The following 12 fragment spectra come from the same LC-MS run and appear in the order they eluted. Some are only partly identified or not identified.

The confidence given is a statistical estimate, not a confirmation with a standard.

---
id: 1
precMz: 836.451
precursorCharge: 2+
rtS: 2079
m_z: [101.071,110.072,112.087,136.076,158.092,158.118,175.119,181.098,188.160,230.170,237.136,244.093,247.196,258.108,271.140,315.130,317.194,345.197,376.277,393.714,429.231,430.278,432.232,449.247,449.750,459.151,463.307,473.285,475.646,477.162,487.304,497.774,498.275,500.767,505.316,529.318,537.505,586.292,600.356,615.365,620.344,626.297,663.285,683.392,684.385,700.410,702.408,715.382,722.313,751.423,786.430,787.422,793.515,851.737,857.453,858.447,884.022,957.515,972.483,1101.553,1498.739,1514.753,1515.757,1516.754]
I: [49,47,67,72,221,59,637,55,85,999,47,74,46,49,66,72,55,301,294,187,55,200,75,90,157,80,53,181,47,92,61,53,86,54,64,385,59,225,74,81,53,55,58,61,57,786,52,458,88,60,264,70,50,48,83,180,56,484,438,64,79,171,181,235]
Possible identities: {"[TMT6plex]-AK[Succinyl]ADAADQAALAAR": "strong"}
Monoisotopic mass: 1670.8791 Da | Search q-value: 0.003 | Order not fixed by the main ion series: A1-K2, Q8-A9
Matched peaks:
175.119 → y1+
317.194 → y3+
430.278 → y4+
700.410 → y7+
957.515 → y10+
529.318 → b2+
600.356 → b3+
715.382 → b4+
857.453 → b6+
972.483 → b7+
586.292 → b9++
158.092 → y1-NH3+
244.093 → internal-DQ
258.108 → internal-ADA
271.140 → internal-QAA
315.130 → internal-ADQ
101.071 → immonium Q
112.087 → immonium R-NH3
230.170 → cleaved tag

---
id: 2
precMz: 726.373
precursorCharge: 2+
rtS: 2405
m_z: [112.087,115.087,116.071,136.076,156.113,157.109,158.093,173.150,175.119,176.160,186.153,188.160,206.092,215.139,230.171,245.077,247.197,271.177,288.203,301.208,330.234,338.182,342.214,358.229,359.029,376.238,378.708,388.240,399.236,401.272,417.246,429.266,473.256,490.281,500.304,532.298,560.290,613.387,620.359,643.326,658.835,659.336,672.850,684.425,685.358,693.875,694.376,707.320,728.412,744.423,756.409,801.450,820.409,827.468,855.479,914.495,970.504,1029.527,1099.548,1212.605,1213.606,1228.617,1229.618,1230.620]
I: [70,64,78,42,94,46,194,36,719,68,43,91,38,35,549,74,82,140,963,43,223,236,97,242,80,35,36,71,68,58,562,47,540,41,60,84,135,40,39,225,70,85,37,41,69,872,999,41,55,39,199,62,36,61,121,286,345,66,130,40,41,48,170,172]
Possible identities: {"[TMT6plex]-QDSM[Oxidation]LVDELR isolated at M+1": "strong"}
Monoisotopic mass: 1449.7336 Da | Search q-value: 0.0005 | Order not fixed by the main ion series: V6-D7
Matched peaks:
175.119 → y1+
288.203 → y2+
417.246 → y3+
744.423 → y6+
358.229 → b1+
473.256 → b2+
560.290 → b3+
707.320 → b4+
820.409 → b5+
157.109 → y1-H2O+
158.093 → y1-NH3+
271.177 → y2-NH3+
399.236 → y3-H2O+
827.468 → y7-CH4SO+
914.495 → y8-CH4SO+
1029.527 → y9-CH4SO+
643.326 → b4-CH4SO+
756.409 → b5-CH4SO+
855.479 → b6-CH4SO+
970.504 → b7-CH4SO+
1099.548 → b8-CH4SO+
330.234 → a1+
532.298 → a3+
693.875 → parent-CH4SO++
112.087 → immonium R-NH3
230.171 → cleaved tag
694.376 → parent-CH4SO++ M+1

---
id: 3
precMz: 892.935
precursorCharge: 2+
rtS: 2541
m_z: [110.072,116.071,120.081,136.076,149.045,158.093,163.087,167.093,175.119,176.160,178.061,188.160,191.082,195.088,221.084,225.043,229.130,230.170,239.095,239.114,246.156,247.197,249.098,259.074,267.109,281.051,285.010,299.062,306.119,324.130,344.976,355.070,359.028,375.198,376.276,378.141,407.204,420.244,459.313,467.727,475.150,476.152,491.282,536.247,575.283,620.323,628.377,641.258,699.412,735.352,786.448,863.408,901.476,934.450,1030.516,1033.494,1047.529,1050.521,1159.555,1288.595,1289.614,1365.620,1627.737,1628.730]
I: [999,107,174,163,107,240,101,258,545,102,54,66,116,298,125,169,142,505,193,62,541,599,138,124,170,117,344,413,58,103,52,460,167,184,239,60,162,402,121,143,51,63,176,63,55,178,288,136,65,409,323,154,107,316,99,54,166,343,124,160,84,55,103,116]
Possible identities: {"[TMT6plex]-W[Trp->Kynurenin]AEDQALYAEEAR": "strong"}
Monoisotopic mass: 1783.8580 Da | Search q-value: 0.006 | Order not fixed by the main ion series: A9-E10
Matched peaks:
175.119 → y1+
246.156 → y2+
375.198 → y3+
575.283 → y5+
1050.521 → y9+
1365.620 → y12+
420.244 → b1+
491.282 → b2+
620.323 → b3+
735.352 → b4+
863.408 → b5+
934.450 → b6+
1047.529 → b7+
158.093 → y1-NH3+
229.130 → y2-NH3+
1033.494 → y9-NH3+
136.076 → immonium Y
230.170 → cleaved tag

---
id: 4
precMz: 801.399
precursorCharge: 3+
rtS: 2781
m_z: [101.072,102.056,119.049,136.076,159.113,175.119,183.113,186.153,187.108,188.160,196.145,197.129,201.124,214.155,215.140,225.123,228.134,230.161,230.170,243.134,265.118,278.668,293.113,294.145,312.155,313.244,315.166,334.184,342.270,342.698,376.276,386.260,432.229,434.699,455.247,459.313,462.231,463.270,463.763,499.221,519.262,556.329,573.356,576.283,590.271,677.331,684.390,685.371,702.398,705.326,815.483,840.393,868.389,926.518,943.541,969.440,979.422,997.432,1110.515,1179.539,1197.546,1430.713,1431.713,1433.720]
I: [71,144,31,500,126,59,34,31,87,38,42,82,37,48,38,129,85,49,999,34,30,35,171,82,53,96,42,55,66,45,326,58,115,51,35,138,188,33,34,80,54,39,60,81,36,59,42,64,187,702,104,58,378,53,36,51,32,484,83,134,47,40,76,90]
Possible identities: {"[TMT6plex]-SDSGEYELSVQIENMK[TMT6plex]D": "very strong"}
Monoisotopic mass: 2401.1725 Da | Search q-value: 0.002 | Order not fixed by the main ion series: S1-D2, V10-D17
Matched peaks:
432.229 → b2+
519.262 → b3+
576.283 → b4+
705.326 → b5+
868.389 → b6+
997.432 → b7+
1110.515 → b8+
1197.546 → b9+
979.422 → b7-H2O+
1179.539 → b9-H2O+
677.331 → a5+
840.393 → a6+
969.440 → a7+
315.166 → internal-SVQ
101.072 → immonium Q
102.056 → immonium E
136.076 → immonium Y
230.170 → cleaved tag

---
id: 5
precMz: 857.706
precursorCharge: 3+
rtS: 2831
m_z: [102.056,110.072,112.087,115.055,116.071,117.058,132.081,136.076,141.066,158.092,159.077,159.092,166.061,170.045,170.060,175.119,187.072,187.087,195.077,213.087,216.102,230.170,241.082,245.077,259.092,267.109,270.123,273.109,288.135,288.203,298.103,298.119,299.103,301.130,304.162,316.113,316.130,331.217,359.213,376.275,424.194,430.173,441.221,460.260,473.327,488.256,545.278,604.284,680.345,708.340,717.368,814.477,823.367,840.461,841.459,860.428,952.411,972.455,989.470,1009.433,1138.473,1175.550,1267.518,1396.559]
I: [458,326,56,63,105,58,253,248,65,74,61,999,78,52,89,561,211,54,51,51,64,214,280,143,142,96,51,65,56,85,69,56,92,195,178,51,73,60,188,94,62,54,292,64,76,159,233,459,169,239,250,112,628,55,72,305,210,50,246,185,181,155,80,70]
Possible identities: {"[TMT6plex]-EEGYDEGEEEWEE[Methyl]IYHER": "strong"}
Monoisotopic mass: 2570.0924 Da | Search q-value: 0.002 | Order not fixed by the main ion series: none
Matched peaks:
175.119 → y1+
304.162 → y2+
441.221 → y3+
604.284 → y4+
717.368 → y5+
860.428 → y6+
989.470 → y7+
1175.550 → y8+
359.213 → b1+
488.256 → b2+
545.278 → b3+
708.340 → b4+
823.367 → b5+
952.411 → b6+
1009.433 → b7+
1138.473 → b8+
1267.518 → b9+
1396.559 → b10+
158.092 → y1-NH3+
424.194 → y3-NH3+
331.217 → a1+
460.260 → a2+
680.345 → a4+
159.077 → internal-EG-CO
187.072 → internal-EG
241.082 → internal-EE-H2O
245.077 → internal-DE
259.092 → internal-EE
267.109 → internal-HE
273.109 → internal-EE[Methyl]
288.135 → internal-EW-CO
298.103 → internal-EGE-H2O
298.119 → internal-EW-H2O
301.130 → internal-YH
316.113 → internal-EGE
316.130 → internal-EW
430.173 → internal-YHE
102.056 → immonium E
110.072 → immonium H
112.087 → immonium R-NH3
136.076 → immonium Y
159.092 → immonium W
230.170 → cleaved tag

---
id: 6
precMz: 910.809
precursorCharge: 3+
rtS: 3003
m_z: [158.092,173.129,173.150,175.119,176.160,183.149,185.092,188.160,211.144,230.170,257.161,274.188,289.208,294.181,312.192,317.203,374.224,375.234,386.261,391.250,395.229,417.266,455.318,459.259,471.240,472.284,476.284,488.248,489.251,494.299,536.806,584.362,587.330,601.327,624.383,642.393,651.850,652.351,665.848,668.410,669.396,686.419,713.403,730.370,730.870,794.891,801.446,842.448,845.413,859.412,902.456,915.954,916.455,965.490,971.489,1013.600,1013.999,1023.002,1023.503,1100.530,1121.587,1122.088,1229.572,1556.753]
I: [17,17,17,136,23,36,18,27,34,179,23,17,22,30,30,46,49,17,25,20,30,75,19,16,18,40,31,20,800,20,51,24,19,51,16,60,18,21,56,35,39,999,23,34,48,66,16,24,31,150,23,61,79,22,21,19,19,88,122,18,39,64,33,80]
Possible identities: {"[TMT6plex]-SGDPK[TMT6plex]EEEEEELVDPLTTVR": "very strong"}
Monoisotopic mass: 2729.4013 Da | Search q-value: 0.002 | Order not fixed by the main ion series: P4-K5, P15-L16
Matched peaks:
175.119 → y1+
274.188 → y2+
375.234 → y3+
476.284 → y4+
686.419 → y6+
801.446 → y7+
1013.600 → y9+
1121.587 → y17++
317.203 → b1+
374.224 → b2+
489.251 → b3+
472.284 → b5++
536.806 → b6++
601.327 → b7++
665.848 → b8++
730.370 → b9++
794.891 → b10++
859.412 → b11++
915.954 → b12++
965.490 → b13++
1023.002 → b14++
158.092 → y1-NH3+
257.161 → y2-NH3+
459.259 → y4-NH3+
668.410 → y6-H2O+
669.396 → y6-NH3+
471.240 → b3-H2O+
1013.999 → b14-H2O++
289.208 → a1+
183.149 → internal-PL-CO
211.144 → internal-PL
294.181 → internal-PLT-H2O
312.192 → internal-PLT
455.318 → internal-PK[TMT6plex]
584.362 → internal-PK[TMT6plex]E
713.403 → internal-PK[TMT6plex]EE
842.448 → internal-PK[TMT6plex]EEE
971.489 → internal-PK[TMT6plex]EEEE
230.170 → cleaved tag
730.870 → b9++ M+1
916.455 → b12++ M+1
1023.503 → b14++ M+1
1122.088 → y17++ M+1

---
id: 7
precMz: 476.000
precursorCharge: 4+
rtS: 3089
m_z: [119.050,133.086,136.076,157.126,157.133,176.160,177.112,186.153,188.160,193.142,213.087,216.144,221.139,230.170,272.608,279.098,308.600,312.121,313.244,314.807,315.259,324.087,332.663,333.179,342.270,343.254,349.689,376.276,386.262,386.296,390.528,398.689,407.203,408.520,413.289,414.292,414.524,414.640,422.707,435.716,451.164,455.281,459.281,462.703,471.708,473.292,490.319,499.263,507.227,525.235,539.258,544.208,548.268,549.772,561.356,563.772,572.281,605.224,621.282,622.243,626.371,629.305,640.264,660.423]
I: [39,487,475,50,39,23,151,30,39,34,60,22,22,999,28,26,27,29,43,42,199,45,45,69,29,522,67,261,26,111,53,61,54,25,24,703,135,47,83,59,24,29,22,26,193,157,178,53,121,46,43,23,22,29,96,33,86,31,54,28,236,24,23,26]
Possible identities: unassigned

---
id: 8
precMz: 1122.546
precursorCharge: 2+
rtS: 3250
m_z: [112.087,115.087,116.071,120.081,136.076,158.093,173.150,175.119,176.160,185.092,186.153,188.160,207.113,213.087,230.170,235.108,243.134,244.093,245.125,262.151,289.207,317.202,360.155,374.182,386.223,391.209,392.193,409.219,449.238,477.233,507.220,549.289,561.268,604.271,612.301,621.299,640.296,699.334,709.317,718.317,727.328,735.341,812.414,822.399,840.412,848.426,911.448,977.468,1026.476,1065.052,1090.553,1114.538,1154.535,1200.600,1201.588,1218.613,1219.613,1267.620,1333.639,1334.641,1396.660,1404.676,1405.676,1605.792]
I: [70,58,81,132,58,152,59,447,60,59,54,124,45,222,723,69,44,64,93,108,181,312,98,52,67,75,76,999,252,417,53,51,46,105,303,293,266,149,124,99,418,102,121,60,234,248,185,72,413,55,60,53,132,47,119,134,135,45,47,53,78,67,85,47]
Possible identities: {"[TMT6plex]-SC[Carbamidomethyl]YSLADQLELNPDFSR": "very strong"}
Monoisotopic mass: 2243.0731 Da | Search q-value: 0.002 | Order not fixed by the main ion series: P13-D14
Matched peaks:
175.119 → y1+
262.151 → y2+
409.219 → y3+
621.299 → y5+
735.341 → y6+
848.426 → y7+
977.468 → y8+
1090.553 → y9+
1218.613 → y10+
1333.639 → y11+
1404.676 → y12+
317.202 → b1+
477.233 → b2+
640.296 → b3+
727.328 → b4+
840.412 → b5+
911.448 → b6+
1026.476 → b7+
1154.535 → b8+
1267.620 → b9+
1396.660 → b10+
158.093 → y1-NH3+
245.125 → y2-NH3+
391.209 → y3-H2O+
392.193 → y3-NH3+
507.220 → y4-NH3+
604.271 → y5-NH3+
718.317 → y6-NH3+
1200.600 → y10-H2O+
1201.588 → y10-NH3+
709.317 → b4-H2O+
822.399 → b5-H2O+
1605.792 → b12-H2O+
289.207 → a1+
449.238 → a2+
612.301 → a3+
699.334 → a4+
812.414 → a5+
185.092 → internal-PD-CO
207.113 → internal-FS-CO
213.087 → internal-PD
235.108 → internal-FS
243.134 → internal-LE
244.093 → internal-DQ
360.155 → internal-PDF
112.087 → immonium R-NH3
120.081 → immonium F
136.076 → immonium Y
230.170 → cleaved tag
1219.613 → y10+ M+1
1334.641 → y11+ M+1
1405.676 → y12+ M+1

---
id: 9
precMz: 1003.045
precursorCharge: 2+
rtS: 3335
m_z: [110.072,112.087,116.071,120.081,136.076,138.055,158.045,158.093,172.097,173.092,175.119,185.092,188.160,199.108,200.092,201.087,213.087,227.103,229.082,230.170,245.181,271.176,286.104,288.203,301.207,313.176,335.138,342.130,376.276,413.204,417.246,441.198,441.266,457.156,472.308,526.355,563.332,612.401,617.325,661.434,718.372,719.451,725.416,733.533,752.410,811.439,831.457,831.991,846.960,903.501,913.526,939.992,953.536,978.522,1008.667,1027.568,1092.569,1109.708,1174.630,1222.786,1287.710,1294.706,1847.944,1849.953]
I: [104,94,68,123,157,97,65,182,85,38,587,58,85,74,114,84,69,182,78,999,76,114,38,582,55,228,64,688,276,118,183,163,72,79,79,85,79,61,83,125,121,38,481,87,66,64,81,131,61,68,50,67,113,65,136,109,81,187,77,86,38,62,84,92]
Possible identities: {"[TMT6plex]-VLAGDK[Succinyl]NFITAEELR": "strong"}
Monoisotopic mass: 2004.0731 Da | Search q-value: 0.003 | Order not fixed by the main ion series: V1-K6, A11-E12
Matched peaks:
175.119 → y1+
288.203 → y2+
417.246 → y3+
617.325 → y5+
718.372 → y6+
831.457 → y7+
978.522 → y8+
1092.569 → y9+
913.526 → b6+
1027.568 → b7+
1174.630 → b8+
1287.710 → b9+
158.093 → y1-NH3+
271.176 → y2-NH3+
112.087 → immonium R-NH3
120.081 → immonium F
230.170 → cleaved tag

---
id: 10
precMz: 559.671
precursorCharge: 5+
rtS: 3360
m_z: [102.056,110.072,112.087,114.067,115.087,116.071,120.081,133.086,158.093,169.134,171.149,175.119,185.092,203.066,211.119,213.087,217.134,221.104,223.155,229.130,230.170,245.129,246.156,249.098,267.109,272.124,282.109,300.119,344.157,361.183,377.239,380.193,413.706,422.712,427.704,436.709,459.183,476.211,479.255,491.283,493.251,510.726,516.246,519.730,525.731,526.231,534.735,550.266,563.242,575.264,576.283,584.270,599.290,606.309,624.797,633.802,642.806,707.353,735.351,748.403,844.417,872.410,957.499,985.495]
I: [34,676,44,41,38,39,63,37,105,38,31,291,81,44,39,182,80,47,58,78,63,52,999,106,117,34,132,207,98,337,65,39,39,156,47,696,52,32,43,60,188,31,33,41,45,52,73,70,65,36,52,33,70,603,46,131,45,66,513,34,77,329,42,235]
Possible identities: unassigned

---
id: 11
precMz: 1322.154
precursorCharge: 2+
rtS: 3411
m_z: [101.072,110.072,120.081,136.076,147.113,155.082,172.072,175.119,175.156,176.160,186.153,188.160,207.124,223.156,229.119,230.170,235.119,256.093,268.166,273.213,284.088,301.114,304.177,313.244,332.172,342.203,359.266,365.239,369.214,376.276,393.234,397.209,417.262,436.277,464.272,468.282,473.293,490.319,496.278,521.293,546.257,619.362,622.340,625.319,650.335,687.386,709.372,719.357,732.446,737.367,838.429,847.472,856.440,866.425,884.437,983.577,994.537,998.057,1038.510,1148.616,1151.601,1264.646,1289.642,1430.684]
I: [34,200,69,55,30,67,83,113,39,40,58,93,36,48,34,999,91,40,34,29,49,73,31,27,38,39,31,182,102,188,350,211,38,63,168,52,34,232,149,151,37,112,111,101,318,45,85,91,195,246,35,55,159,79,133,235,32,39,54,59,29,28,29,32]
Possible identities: {"[TMT6plex]-YAGESFPGIYDAM[Oxidation]FDIENK[TMT6plex] isolated at M+2": "very strong"}
Monoisotopic mass: 2640.2824 Da | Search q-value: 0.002 | Order not fixed by the main ion series: P7-G8, Y10-M13
Matched peaks:
376.276 → y1+
490.319 → y2+
619.362 → y3+
732.446 → y4+
847.472 → y5+
994.537 → y6+
393.234 → b1+
464.272 → b2+
521.293 → b3+
650.335 → b4+
737.367 → b5+
884.437 → b6+
1038.510 → b8+
1151.601 → b9+
473.293 → y2-NH3+
1148.616 → y8-CH4SO+
719.357 → b5-H2O+
866.425 → b6-H2O+
365.239 → a1+
436.277 → a2+
622.340 → a4+
709.372 → a5+
856.440 → a6+
155.082 → internal-PG
229.119 → internal-DI
268.166 → internal-PGI
546.257 → internal-PGIYD
120.081 → immonium F
136.076 → immonium Y
230.170 → cleaved tag

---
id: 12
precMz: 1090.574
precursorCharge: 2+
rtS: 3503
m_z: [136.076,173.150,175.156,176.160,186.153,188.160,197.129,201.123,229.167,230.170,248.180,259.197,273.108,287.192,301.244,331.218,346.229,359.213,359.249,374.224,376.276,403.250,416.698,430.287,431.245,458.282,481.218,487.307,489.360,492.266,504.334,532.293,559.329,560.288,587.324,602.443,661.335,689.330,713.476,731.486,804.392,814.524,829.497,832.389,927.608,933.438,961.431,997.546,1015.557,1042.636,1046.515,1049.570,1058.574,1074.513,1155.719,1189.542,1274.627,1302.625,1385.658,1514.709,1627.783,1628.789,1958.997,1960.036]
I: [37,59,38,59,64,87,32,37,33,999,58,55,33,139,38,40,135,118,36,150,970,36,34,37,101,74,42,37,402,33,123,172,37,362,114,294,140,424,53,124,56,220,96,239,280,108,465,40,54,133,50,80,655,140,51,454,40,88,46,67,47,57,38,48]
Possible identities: {"[TMT6plex]-GSGEEE[Methyl]EIDIM[Oxidation]ELLK[TMT6plex]": "strong"}
Monoisotopic mass: 2179.1336 Da | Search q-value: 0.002 | Order not fixed by the main ion series: none
Matched peaks:
376.276 → y1+
489.360 → y2+
602.443 → y3+
731.486 → y4+
287.192 → b1+
374.224 → b2+
431.245 → b3+
560.288 → b4+
689.330 → b5+
832.389 → b6+
961.431 → b7+
1074.513 → b8+
1189.542 → b9+
1302.625 → b10+
359.249 → y1-NH3+
713.476 → y4-H2O+
814.524 → y5-CH4SO+
927.608 → y6-CH4SO+
1042.636 → y7-CH4SO+
1155.719 → y8-CH4SO+
1385.658 → b11-CH4SO+
1514.709 → b12-CH4SO+
1627.783 → b13-CH4SO+
259.197 → a1+
346.229 → a2+
403.250 → a3+
532.293 → a4+
661.335 → a5+
804.392 → a6+
933.438 → a7+
1046.515 → a8+
1274.627 → a10+
1058.574 → parent-CH4SO++
273.108 → internal-EE[Methyl]
230.170 → cleaved tag
1628.789 → b13-CH4SO+ M+1

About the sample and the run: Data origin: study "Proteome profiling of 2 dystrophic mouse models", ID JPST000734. This sample is of Mus musculus origin. Digestion of the proteins employed trypsin. Peptides were fragmented with HCD and the spectra were recorded on Q Exactive.